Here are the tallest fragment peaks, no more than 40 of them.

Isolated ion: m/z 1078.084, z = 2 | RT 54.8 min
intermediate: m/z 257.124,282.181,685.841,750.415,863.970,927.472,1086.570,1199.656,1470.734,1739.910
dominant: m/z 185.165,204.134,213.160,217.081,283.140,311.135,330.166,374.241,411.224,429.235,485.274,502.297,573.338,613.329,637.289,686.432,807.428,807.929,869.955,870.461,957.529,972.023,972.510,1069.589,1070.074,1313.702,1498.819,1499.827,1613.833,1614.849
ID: VISELNGK[Carboxymethyl]NIEDVIAQGIGK (0.65)
Peak annotations: 204.13 y2 | 374.24 y4 | 502.30 y5 | 573.34 y6 | 686.43 y7 | 1499.83 y14 | 750.42 y14++ | 1613.83 y15 | 807.43 y15++ | 863.97 y16++ | 972.02 y18++ | 213.16 b2 | 429.24 b4 | 685.84 b12++ | 485.27 y5-NH3 | 282.18 b3-H2O | 411.22 b4-H2O | 185.17 a2 | 1069.59 p-NH3++ | 217.08 internal-SE | 257.12 internal-AQG | 330.17 internal-ISE | 807.93 y15++ isotope | 1614.85 y15 isotope

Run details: Biological source: Homo sapiens. The sample: strain: HEK293T; material: cells; treatment: paclitaxel (mitotic arrest); time: mitosis; medium: DMEM with 10% fetal bovine serum; extract: anti-FLAG immunoprecipitation, in-gel digest. Cleaved with trypsin. Mass spectrometer: Q Exactive HF. Fragmentation method: HCD.